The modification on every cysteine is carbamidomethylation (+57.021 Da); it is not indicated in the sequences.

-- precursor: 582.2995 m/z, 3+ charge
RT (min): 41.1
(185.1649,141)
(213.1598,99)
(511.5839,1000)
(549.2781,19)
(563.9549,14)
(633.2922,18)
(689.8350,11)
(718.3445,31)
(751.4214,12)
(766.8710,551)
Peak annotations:
- 185.1649: a2
- 213.1598: b2
- 511.5839: y13^3+
- 549.2781: y14^3+
- 633.2922: y10^2+
- 689.8350: y11^2+
- 718.3445: y12^2+
- 766.8710: y13^2+
Peptide matches:
1. VLPGLGEGCKEMWLR (confidence 90%)
PTMs: only the fixed ones | Elemental formula: C77H125N21O21S2 | Theoretical neutral mass: 1743.8800 Da | Intensity explained: 99% | Observed mass: 1743.877 Da

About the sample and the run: Sample details: run type: standard. MS2 fragmentation method: HCD. These are synthetic peptides, not a digest.